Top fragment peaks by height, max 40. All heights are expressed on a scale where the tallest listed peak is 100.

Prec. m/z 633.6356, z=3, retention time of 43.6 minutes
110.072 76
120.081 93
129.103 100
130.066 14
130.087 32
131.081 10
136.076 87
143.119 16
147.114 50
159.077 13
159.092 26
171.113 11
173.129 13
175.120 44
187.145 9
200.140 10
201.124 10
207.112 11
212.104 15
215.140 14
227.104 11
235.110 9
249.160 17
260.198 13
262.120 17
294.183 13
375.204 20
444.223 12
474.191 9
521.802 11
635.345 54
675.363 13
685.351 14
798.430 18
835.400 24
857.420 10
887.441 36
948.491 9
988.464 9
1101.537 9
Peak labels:
ion	m/z
y1 +R	175.120
y5	675.363
y7 +PD	887.441
y7++	444.223
y9 +DV	1101.537
y13++	835.400
b2 +AS	159.077
b3-H2O	212.104
a2	131.081
Y immonium	136.076
W immonium	159.092
Best hit: ASAEYIYDVPDGWKER
Match confidence: very likely
Runners-up: none close
PTMs: none; Matched intensity: 29%; Measured neutral mass: 1897.885 Da

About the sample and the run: For digestion, trypsin was used. The spectra were recorded with HCD fragmentation.